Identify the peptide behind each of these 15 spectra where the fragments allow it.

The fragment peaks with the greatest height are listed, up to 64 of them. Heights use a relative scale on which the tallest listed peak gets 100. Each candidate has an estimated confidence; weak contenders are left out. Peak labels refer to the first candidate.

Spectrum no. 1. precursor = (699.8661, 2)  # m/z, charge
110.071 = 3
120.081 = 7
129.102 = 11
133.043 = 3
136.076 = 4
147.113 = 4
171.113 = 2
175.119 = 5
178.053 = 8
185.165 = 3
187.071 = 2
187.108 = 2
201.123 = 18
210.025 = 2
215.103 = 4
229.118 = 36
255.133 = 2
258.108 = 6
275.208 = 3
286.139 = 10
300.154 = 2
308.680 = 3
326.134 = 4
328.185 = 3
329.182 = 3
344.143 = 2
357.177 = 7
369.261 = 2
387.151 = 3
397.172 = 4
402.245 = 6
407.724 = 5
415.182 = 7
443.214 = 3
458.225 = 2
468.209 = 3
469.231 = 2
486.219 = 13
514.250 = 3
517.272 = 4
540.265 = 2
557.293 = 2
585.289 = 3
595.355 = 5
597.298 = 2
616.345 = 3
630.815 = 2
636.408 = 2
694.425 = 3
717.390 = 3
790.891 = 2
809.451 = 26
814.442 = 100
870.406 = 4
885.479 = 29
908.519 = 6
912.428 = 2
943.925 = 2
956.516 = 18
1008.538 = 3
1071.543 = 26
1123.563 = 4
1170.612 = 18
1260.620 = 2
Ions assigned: 814.442 (y7) | 229.118 (b2) | 885.479 (y8) | 1071.543 (y10) | 1170.612 (y11) | 201.123 (a2) | 956.516 (y9) | 286.139 (internal VDA) | 415.182 (internal EVDA) | 357.177 (internal VDAA) | 402.245 (y3) | 258.108 (internal DAA) | 175.119 (y1) | 407.724 (y7++) | 517.272 (y4) | 215.103 (internal VD) | 326.134 (internal EVD-H2O) | 717.390 (y6) | 328.185 (b3) | 514.250 (b5) | 616.345 (y5) | 443.214 (b4) | 585.289 (b6) | 344.143 (internal EVD) | 187.071 (internal DA) | 557.293 (a6) | 187.108 (internal VD-CO)
ID: VEVDAAPTVDLNR
ID confidence: confident, 99%
Not ruled out: -
Precursor error: +1.8 ppm
Bond coverage: 10 of 12
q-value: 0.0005
Taxon: Homo sapiens

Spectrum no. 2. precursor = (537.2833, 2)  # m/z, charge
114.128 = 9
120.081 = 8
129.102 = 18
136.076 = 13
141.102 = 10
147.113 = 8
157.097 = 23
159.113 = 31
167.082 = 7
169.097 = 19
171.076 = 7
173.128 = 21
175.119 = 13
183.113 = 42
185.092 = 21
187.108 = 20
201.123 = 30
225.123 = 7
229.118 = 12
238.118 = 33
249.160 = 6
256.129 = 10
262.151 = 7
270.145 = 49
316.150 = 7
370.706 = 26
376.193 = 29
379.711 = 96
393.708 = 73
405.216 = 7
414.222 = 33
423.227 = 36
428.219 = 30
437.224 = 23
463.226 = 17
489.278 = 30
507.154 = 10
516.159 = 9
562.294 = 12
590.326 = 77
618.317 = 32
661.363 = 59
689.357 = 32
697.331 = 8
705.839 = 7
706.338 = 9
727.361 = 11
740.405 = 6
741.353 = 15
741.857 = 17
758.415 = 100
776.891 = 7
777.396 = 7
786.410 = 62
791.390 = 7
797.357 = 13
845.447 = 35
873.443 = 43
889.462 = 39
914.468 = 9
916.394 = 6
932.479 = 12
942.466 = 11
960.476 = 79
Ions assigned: 758.415 (y7) | 379.711 (y7++) | 960.476 (y9) | 590.326 (y5) | 661.363 (y6) | 270.145 (internal PAT) | 873.443 (y8) | 183.113 (b2-H2O) | 428.219 (y8-H2O++) | 201.123 (b2) | 489.278 (y4) | 376.193 (y3) | 370.706 (y7-H2O++) | 437.224 (y8++) | 173.128 (a2) | 169.097 (internal PA) | 175.119 (y1) | 942.466 (y9-H2O) | 141.102 (internal PA-CO) | 262.151 (y2) | 316.150 (b3) | 740.405 (y7-H2O)
ID: LSS(fo)PATLNSR
ID confidence: leaning, 80%
Not ruled out: -

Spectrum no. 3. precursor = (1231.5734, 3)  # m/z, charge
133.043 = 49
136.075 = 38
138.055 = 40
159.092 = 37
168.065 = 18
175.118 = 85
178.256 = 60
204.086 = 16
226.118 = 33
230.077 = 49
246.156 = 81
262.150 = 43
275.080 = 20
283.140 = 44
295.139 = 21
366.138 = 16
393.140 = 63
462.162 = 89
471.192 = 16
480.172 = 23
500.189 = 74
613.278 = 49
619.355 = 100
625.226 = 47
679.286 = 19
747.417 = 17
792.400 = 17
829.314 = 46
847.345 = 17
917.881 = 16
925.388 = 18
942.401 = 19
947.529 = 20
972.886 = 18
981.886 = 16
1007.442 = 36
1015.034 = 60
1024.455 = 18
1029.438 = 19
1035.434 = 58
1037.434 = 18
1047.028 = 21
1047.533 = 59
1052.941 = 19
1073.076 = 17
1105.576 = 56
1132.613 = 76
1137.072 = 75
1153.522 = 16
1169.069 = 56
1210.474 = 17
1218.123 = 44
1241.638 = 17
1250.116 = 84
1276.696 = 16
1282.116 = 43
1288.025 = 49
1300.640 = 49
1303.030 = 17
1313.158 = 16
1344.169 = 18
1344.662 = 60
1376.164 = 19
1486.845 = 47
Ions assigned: 619.355 (y5) | 462.162 (b4-H2O) | 175.118 (y1) | 1250.116 (y22-CH4SO++) | 1132.613 (y10) | 1137.072 (y20-CH4SO++) | 393.140 (b3) | 1015.034 (y18-CH4SO++) | 1169.069 (y20++) | 230.077 (b2) | 1486.845 (y13) | 625.226 (b5-H2O) | 829.314 (b6) | 1282.116 (y22++) | 262.150 (y2) | 136.075 (immonium Y) | 159.092 (immonium W) | 480.172 (b4) | 1047.028 (y18++) | 947.529 (y8) | 1029.438 (b8) | 942.401 (b7) | 1376.164 (y24++) | 747.417 (y6) | 471.192 (internal PEPM(ox))
ID: NDYSYWLSTPEPM(ox)PM(ox)SM(ox)QP(ox)LKGQSIQPFISR
ID confidence: doubtful, 30%
Not ruled out: NDYSYWLSTPEPM(ox)P(ox)MSM(ox)QP(ox)LKGQSIQPFISR [doubtful, 10%]; NDYSYWLSTPEP(ox)MPM(ox)SM(ox)QP(ox)LKGQSIQPFISR [doubtful, 10%]; NDYSYWLSTPEPM(ox)P(ox)M(ox)SMQP(ox)LKGQSIQPFISR [doubtful, 10%]

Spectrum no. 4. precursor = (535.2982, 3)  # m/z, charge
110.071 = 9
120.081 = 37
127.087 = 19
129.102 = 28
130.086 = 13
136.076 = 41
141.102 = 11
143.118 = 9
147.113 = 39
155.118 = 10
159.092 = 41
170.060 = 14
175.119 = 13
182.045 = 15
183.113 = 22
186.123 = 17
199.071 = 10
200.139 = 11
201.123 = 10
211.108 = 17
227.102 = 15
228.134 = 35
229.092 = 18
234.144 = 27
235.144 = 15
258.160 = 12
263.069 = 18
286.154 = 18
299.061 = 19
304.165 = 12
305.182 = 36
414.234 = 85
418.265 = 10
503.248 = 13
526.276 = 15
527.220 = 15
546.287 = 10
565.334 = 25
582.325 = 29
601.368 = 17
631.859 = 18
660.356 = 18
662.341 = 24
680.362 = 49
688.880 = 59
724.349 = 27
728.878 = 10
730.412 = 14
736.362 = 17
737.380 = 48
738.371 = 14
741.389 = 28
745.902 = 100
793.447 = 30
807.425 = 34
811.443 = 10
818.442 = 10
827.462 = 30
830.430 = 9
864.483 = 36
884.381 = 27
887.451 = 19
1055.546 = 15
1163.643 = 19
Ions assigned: 745.902 (y13++) | 688.880 (y12++) | 680.362 (y6) | 147.113 (y1) | 120.081 (immonium F) | 864.483 (y8) | 305.182 (y3) | 228.134 (b2) | 793.447 (y7) | 582.325 (y10++) | 129.102 (y1-H2O) | 234.144 (y2) | 565.334 (y5) | 1163.643 (y10) | 229.092 (internal NN) | 631.859 (y11++) | 211.108 (b2-NH3) | 130.086 (y1-NH3) | 200.139 (a2) | 201.123 (y4-NH3++) | 811.443 (b7) | 418.265 (y4)
ID: INNVNK(cam)ALDFIASK
ID confidence: leaning, 75%
Not ruled out: -

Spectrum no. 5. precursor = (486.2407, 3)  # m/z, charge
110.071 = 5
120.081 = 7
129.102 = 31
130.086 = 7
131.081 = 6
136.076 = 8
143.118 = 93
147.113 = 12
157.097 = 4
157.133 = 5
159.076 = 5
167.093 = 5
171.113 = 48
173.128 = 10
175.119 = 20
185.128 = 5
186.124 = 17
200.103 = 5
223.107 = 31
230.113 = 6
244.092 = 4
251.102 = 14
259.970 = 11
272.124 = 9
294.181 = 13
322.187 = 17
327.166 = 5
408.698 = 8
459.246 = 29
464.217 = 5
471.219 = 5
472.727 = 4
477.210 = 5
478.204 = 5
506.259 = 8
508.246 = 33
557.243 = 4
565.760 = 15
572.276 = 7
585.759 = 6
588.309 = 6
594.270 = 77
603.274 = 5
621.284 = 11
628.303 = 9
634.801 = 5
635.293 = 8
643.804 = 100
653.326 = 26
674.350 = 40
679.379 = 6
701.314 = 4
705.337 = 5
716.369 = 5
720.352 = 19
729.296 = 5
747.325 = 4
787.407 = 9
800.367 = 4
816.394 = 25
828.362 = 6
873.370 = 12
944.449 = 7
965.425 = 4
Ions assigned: 643.804 (y10++) | 143.118 (a2) | 594.270 (y9++) | 171.113 (b2) | 508.246 (y7++) | 129.102 (internal VG-CO) | 459.246 (y3) | 653.326 (y4) | 816.394 (y5) | 175.119 (y1) | 322.187 (y2) | 565.760 (y8++) | 272.124 (internal VGD) | 635.293 (y10-NH3++) | 136.076 (immonium Y) | 408.698 (y5++) | 944.449 (y6) | 120.081 (immonium F) | 585.759 (y9-NH3++) | 634.801 (y10-H2O++) | 200.103 (internal AQ) | 327.166 (y4++) | 110.071 (immonium H) | 464.217 (y6-NH3++) | 157.097 (internal VG) | 472.727 (y6++) | 557.243 (y8-NH3++) | 244.092 (internal GDA)
ID: AVVGDAQYH(cam)HFR
ID confidence: leaning, 75%
Not ruled out: -

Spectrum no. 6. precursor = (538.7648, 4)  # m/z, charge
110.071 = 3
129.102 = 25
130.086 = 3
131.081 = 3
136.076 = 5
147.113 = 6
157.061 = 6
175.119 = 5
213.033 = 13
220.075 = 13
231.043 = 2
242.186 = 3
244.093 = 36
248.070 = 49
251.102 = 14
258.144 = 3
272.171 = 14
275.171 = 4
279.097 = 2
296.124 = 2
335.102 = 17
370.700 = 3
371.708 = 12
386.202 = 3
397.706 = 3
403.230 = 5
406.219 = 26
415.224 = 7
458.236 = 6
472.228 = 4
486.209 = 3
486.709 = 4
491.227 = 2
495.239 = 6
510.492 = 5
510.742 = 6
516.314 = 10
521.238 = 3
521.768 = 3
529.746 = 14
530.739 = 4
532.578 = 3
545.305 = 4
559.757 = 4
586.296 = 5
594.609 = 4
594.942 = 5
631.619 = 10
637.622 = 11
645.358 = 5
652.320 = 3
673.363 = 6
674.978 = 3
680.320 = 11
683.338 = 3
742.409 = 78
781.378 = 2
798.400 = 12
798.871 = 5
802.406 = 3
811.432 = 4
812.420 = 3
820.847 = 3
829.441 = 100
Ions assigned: 272.171 (y2) | 637.622 (y15+++) | 680.320 (y16+++) | 458.236 (y4) | 510.742 (y16++++ isotope) | 586.296 (y5) | 594.942 (y14+++ isotope) | 175.119 (y1) | 510.492 (y16++++) | 136.076 (immonium Y) | 559.757 (y10++) | 594.609 (y14+++) | 242.186 (b2) | 532.578 (y13+++) | 110.071 (immonium H) | 652.320 (y11++) | 491.227 (y9++)
ID: IKEWYEK(cam)HGNSHQGEPR
ID confidence: doubtful, 30%
Not ruled out: -

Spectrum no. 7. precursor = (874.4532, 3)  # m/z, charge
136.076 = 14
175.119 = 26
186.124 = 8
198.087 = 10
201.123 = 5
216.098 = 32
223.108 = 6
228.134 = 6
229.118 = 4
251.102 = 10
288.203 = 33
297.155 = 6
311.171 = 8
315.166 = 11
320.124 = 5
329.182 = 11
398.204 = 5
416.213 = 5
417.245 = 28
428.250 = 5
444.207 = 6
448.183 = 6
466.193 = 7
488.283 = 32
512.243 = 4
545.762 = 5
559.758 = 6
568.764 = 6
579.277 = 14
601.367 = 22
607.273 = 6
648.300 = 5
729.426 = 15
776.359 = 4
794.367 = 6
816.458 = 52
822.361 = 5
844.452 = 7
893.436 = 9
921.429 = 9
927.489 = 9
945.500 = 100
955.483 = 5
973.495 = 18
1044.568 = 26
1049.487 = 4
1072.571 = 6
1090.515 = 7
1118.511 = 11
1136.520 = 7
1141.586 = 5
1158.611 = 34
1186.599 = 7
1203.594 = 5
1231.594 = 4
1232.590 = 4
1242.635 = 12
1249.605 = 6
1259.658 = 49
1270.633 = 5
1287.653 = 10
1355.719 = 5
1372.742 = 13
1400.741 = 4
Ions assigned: 945.500 (y8) | 816.458 (y7) | 1259.658 (y11) | 1158.611 (y10) | 288.203 (y2) | 216.098 (internal SQ) | 488.283 (y4) | 417.245 (y3) | 175.119 (y1) | 1044.568 (y9) | 601.367 (y5) | 729.426 (y6) | 579.277 (b5) | 136.076 (immonium Y) | 1372.742 (y12) | 1242.635 (y11-NH3) | 329.182 (internal SQL) | 315.166 (internal SQV) | 1118.511 (b10-H2O) | 251.102 (b2) | 198.087 (internal SQ-H2O) | 893.436 (b8) | 927.489 (y8-H2O) | 311.171 (internal SQL-H2O) | 1136.520 (b10) | 466.193 (b4) | 794.367 (b7) | 1249.605 (b11) | 228.134 (internal QV) | 223.108 (a2) | 444.207 (internal TNVE) | 297.155 (internal SQV-H2O) | 448.183 (b4-H2O) | 1141.586 (y10-NH3) | 1355.719 (y12-NH3) | 416.213 (internal SSQL) | 428.250 (internal LSQV) | 201.123 (internal LS) | 320.124 (b3-H2O) | 648.300 (b6-H2O) | 1232.590 (b11-H2O isotope) | 1231.594 (b11-H2O) | 776.359 (b7-H2O) | 229.118 (internal S(fo)L)
ID: YSSQLSQVQS(fo)LITNVESQLAEIR
ID confidence: leaning, 65%
Not ruled out: -

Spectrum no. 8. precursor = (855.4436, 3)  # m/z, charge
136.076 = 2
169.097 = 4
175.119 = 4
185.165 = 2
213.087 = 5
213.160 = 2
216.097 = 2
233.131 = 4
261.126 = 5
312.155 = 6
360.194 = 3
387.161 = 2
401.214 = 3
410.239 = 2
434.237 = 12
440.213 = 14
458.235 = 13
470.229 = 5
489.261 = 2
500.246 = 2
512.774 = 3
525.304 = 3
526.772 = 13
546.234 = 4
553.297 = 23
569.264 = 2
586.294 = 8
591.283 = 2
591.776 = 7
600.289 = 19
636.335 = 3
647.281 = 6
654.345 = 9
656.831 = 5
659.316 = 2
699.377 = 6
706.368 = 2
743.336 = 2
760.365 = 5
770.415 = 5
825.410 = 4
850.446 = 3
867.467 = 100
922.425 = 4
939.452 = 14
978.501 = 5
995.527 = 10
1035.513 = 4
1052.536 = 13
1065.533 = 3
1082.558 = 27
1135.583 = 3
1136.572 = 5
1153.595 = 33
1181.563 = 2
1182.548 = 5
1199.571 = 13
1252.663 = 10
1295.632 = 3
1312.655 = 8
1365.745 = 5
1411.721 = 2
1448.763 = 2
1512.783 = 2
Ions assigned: 867.467 (y8) | 1153.595 (y11) | 1082.558 (y10) | 553.297 (b5) | 939.452 (b9) | 440.213 (b4) | 458.235 (y4) | 1052.536 (b10) | 1199.571 (b11) | 434.237 (y8++) | 995.527 (y9) | 1252.663 (y12) | 654.345 (b6) | 586.294 (y5) | 1312.655 (b12) | 699.377 (y6) | 312.155 (b3) | 1136.572 (y11-NH3) | 1365.745 (y13) | 261.126 (internal IM(ox)) | 213.087 (b2) | 1182.548 (b11-NH3) | 770.415 (y7) | 978.501 (y9-NH3) | 1035.513 (b10-NH3) | 175.119 (y1) | 233.131 (internal IM(ox)-CO) | 825.410 (b8) | 169.097 (internal PA) | 922.425 (b9-NH3) | 525.304 (a5) | 850.446 (y8-NH3) | 1065.533 (y10-NH3) | 1135.583 (y11-H2O) | 636.335 (b6-H2O) | 401.214 (y3) | 360.194 (internal M(ox)LV) | 1295.632 (b12-NH3) | 489.261 (y9-H2O++) | 410.239 (internal QPAL) | 185.165 (internal LV-CO) | 216.097 (internal SQ) | 1512.783 (y14) | 1411.721 (b13) | 213.160 (internal LV) | 569.264 (y5-NH3) | 387.161 (internal TGNN) | 1181.563 (b11-H2O)
ID: PDVQITGNNIM(ox)LVASQPALQGPER
ID confidence: confident, 99%
Not ruled out: -
Precursor error: +1.0 ppm
Bond coverage: 20 of 23
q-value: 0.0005
Taxon: Homo sapiens

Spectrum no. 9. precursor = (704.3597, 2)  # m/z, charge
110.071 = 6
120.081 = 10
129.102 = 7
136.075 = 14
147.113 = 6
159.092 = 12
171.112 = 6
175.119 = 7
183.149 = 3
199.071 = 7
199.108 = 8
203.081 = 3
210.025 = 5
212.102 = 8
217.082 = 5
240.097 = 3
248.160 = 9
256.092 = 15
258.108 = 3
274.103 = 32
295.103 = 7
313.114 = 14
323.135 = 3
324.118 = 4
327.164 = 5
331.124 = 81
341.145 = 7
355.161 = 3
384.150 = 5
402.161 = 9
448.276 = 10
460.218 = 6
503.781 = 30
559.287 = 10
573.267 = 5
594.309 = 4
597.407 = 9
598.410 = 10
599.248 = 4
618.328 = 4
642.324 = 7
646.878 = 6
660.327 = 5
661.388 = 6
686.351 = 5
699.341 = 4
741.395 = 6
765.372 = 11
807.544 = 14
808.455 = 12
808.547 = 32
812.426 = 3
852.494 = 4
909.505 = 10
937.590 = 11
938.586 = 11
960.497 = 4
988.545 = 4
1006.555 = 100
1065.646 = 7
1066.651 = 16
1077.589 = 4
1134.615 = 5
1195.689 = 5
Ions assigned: 1006.555 (y9) | 331.124 (b4) | 274.103 (b3) | 503.781 (y9++) | 256.092 (b3-H2O) | 313.114 (b4-H2O) | 808.455 (y7) | 559.287 (internal PTFNV) | 909.505 (y8) | 448.276 (y4) | 120.081 (immonium F) | 402.161 (b5) | 248.160 (y2) | 199.108 (internal PT) | 129.102 (y1-H2O) | 199.071 (b2-H2O) | 661.388 (y6) | 147.113 (y1) | 171.112 (internal PT-CO) | 460.218 (internal PTFN) | 1134.615 (y11) | 327.164 (internal GAPT) | 217.082 (b2) | 384.150 (b5-H2O) | 988.545 (y9-H2O) | 1077.589 (y10)
ID: S(fo)TGGAPTFNVTVTK
ID confidence: doubtful, 35%
Not ruled out: (fo)-STGGAPTFNVTVTK [doubtful, 30%]; ST(fo)GGAPTFNVTVTK [doubtful, 20%]
Taxon: Homo sapiens

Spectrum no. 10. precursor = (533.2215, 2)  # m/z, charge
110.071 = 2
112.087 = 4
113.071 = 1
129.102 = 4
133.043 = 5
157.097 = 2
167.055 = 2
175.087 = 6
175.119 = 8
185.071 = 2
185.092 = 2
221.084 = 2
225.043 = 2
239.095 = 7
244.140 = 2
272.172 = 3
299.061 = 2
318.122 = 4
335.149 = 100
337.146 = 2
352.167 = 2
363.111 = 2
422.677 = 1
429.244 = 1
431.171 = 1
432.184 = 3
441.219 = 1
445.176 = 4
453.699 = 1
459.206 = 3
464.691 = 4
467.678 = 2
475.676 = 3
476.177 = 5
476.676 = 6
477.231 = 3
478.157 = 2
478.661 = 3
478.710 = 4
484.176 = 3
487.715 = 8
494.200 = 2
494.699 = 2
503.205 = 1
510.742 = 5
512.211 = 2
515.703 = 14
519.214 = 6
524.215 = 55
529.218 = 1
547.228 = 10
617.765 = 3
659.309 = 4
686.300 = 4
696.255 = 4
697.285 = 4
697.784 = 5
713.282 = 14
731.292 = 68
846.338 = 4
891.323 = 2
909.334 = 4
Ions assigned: 335.149 (y2) | 731.292 (b5) | 524.215 (precursor-H2O++) | 713.282 (b5-H2O) | 547.228 (y4) | 175.119 (y1) | 175.087 (a1) | 519.214 (b3) | 133.043 (immonium C(cam)) | 846.338 (y6-NH3) | 318.122 (y2-NH3) | 112.087 (immonium R-NH3) | 686.300 (y5-NH3) | 432.184 (y6++) | 363.111 (b2) | 891.323 (b6) | 352.167 (y5++) | 529.218 (y4-H2O)
ID: W(ox)C(cam)RPDC(cam)R
ID confidence: fairly confident, 90%
Not ruled out: -
Precursor error: +0.4 ppm
Bond coverage: 5 of 6
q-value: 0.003

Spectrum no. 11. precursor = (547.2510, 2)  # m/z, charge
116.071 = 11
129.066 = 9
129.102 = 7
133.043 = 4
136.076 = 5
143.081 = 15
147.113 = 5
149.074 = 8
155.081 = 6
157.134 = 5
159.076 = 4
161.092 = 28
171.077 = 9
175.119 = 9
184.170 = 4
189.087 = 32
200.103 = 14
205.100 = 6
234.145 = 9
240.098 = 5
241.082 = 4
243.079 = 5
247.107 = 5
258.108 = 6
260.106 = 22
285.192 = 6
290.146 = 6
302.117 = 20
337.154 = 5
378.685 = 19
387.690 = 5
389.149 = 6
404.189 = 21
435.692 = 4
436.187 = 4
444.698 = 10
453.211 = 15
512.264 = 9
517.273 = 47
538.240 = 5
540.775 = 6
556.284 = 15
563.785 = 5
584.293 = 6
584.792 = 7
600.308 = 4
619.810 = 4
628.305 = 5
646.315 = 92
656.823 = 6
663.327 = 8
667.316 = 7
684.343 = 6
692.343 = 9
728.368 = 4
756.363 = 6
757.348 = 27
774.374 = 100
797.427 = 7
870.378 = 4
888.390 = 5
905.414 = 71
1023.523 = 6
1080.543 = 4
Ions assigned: 774.374 (y6) | 646.315 (y5) | 905.414 (y7) | 517.273 (y4) | 189.087 (b2) | 161.092 (a2) | 757.348 (y6-NH3) | 260.106 (internal MQ) | 404.189 (y3) | 302.117 (b3-H2O) | 378.685 (y6-H2O++) | 453.211 (y7++) | 444.698 (y7-NH3++) | 171.077 (b2-H2O) | 175.119 (y1) | 756.363 (y6-H2O) | 290.146 (y2) | 258.108 (internal QE) | 389.149 (internal MQE) | 387.690 (y6++) | 888.390 (y7-NH3) | 628.305 (y5-H2O) | 538.240 (precursor-H2O++) | 240.098 (internal QE-H2O)
ID: STMQELNS(fo)R
ID confidence: fairly confident, 90%
Not ruled out: -
Precursor error: +0.4 ppm
Bond coverage: 7 of 8
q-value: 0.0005
Taxon: Homo sapiens

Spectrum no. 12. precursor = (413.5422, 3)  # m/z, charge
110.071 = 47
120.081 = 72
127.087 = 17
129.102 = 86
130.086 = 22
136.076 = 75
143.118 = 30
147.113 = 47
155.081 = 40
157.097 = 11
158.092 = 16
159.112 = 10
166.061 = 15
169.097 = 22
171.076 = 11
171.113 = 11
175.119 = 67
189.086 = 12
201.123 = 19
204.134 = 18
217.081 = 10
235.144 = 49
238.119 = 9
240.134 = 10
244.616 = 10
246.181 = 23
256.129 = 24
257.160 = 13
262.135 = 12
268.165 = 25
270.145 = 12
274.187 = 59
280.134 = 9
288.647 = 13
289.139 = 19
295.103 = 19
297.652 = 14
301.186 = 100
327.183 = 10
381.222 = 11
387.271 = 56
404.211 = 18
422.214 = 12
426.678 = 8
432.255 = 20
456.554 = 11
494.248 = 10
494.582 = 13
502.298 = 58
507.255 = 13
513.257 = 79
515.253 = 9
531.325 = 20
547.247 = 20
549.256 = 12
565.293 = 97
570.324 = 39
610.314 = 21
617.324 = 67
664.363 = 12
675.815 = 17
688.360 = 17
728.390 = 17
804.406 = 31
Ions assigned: 175.119 (y1) | 617.324 (y5) | 274.187 (y2) | 502.298 (y4) | 387.271 (y3) | 110.071 (immonium H) | 688.360 (y6) | 158.092 (y1-NH3) | 166.061 (b1) | 257.160 (y2-NH3) | 422.214 (b3) | 426.678 (b7++)
ID: (fo)-HKQEADDIVR
ID confidence: leaning, 80%
Not ruled out: HK(fo)QEADDIVR [doubtful, 5%]
Taxon: Homo sapiens

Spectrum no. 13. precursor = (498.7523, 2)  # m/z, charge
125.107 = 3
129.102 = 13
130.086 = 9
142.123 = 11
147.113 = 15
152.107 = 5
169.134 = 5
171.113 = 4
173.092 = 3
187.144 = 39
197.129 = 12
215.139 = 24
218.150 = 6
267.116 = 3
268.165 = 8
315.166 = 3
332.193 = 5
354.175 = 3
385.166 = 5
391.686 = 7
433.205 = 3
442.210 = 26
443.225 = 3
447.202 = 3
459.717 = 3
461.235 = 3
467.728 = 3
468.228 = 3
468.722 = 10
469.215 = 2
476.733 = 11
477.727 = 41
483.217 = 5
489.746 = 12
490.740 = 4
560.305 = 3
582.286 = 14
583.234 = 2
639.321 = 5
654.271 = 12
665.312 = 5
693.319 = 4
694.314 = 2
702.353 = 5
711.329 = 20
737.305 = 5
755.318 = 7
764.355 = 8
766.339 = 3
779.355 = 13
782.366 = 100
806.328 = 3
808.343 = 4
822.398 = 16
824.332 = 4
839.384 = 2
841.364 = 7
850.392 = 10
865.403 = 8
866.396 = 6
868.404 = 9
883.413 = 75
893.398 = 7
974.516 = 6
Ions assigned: 782.366 (y7) | 883.413 (y8) | 187.144 (a2) | 442.210 (y8++) | 215.139 (b2) | 711.329 (y6) | 822.398 (a8) | 147.113 (y1) | 582.286 (y5) | 129.102 (y1-H2O) | 779.355 (b7) | 197.129 (b2-H2O) | 489.746 (precursor-H2O++) | 850.392 (b8) | 130.086 (y1-NH3) | 865.403 (y8-H2O) | 268.165 (b3-H2O) | 764.355 (y7-H2O) | 391.686 (y7++) | 218.150 (y2) | 332.193 (y3) | 665.312 (b6) | 483.217 (y4) | 693.319 (y6-H2O) | 315.166 (y3-NH3) | 173.092 (internal TA) | 433.205 (y8-H2O++)
ID: LTAEVENAK plus a sodium ion in place of a proton (+21.982 Da), site not determined
ID confidence: fairly confident, 90%
Not ruled out: -

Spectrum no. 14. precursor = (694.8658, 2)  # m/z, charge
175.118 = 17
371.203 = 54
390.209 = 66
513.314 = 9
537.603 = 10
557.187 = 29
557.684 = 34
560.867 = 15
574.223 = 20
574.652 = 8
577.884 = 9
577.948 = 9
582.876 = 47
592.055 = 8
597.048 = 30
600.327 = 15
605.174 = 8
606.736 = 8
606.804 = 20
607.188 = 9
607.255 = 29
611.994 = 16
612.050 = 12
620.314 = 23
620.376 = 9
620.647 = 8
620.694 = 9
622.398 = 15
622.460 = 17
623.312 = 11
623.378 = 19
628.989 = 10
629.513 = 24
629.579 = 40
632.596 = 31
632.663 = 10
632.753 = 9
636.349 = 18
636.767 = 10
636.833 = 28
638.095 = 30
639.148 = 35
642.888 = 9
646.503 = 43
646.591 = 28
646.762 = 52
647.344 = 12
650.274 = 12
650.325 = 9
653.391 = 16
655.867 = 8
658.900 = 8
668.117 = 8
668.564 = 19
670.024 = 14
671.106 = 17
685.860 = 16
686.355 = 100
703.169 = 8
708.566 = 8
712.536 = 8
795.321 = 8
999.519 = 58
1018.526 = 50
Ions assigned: none
ID: no reliable match

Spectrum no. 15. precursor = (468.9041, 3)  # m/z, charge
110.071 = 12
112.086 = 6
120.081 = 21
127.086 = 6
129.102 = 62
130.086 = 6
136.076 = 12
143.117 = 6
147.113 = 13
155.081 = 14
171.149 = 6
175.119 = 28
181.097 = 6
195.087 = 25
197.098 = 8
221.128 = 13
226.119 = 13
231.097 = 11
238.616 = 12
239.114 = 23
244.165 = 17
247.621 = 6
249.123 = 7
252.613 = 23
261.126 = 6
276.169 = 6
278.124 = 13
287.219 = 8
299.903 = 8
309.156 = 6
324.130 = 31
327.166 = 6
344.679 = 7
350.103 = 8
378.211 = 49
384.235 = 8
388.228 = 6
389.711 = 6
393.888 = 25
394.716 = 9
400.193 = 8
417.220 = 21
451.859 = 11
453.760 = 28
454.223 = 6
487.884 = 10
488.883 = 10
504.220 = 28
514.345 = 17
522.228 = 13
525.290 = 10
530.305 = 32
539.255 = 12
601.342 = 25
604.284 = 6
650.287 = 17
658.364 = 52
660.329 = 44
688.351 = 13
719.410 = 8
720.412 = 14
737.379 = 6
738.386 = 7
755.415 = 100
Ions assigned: 755.415 (y7) | 658.364 (y6) | 378.211 (y7++) | 530.305 (y4) | 324.130 (b3) | 175.119 (y1) | 504.220 (b5-H2O) | 195.087 (b2) | 601.342 (y5) | 252.613 (b5-H2O++) | 417.220 (y3) | 650.287 (b6) | 155.081 (internal PG) | 522.228 (b5) | 226.119 (internal QP) | 110.071 (immonium H) | 400.193 (y3-NH3) | 738.386 (y7-NH3) | 327.166 (internal PTQ) | 127.086 (internal PG-CO) | 309.156 (internal PTQ-H2O) | 112.086 (immonium R-NH3)
ID: GHT(fo)PTQPGALNQR
ID confidence: tentative, 60%
Not ruled out: GHTPT(fo)QPGALNQR [doubtful, 30%]
Taxon: Homo sapiens

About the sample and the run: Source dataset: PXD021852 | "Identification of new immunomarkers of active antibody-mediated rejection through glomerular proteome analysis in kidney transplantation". Material from Homo sapiens was analysed. Glomeruli were laser-microdissected from formalin-fixed kidney allograft biopsies to characterise the glomerular proteome of active and chronic active antibody-mediated rejection compared with stable graft controls. Each biopsy was analysed in duplicate by label-free proteomics. The sample was digested using trypsin. Instrument used: Orbitrap Fusion Lumos.